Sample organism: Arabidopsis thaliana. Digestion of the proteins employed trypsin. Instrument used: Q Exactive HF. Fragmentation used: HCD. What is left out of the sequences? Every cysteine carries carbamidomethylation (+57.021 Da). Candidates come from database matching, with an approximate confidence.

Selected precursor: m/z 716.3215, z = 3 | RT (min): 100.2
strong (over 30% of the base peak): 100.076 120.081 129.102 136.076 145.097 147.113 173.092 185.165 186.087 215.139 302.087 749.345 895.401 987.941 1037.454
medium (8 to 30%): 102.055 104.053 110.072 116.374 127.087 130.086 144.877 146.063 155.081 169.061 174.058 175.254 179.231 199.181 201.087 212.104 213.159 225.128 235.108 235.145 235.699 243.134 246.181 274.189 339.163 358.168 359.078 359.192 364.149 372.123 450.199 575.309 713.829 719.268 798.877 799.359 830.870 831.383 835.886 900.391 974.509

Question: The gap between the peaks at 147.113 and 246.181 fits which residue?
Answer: Observed difference: 99.068. Matching residue: valine (V). Residue mass: 99.068.

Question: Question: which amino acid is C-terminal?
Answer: K (lysine).

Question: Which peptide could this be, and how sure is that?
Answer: ATGQEYAEFLHEFM(+15.99)CAVK (secure, 99%)

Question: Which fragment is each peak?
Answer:
a2+ 145.097
b2+ 173.092
immonium Y 136.076
immonium F 120.081
y1-H2O+ 129.102
y14++ 895.401
y1+ 147.113
y12++ 749.345
y8+ 1037.454
internal-GQ 186.087
y16++ 987.941
y1-NH3+ 130.086
y13++ 830.870
y7+ 900.391
b2-H2O+ 155.081
y11++ 713.829
immonium H 110.072
immonium M 104.053
immonium E 102.055
b4+ 358.168
internal-YA 235.108
y13-CH4SO++ 798.877
y2+ 246.181
b3-H2O+ 212.104
internal-EYA 364.149
internal-AE 201.087

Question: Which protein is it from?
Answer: NADP-dependent malic enzyme 2 (NADP-ME2, Q9LYG3), residues 250 to 267.

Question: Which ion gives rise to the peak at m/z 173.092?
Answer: Ion b2+ is the peak at m/z 173.092: the first 2 residues (AT), charge 1+.

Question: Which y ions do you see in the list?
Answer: y1, y2, y7, y8, y11, y12, y13, y14 and y16.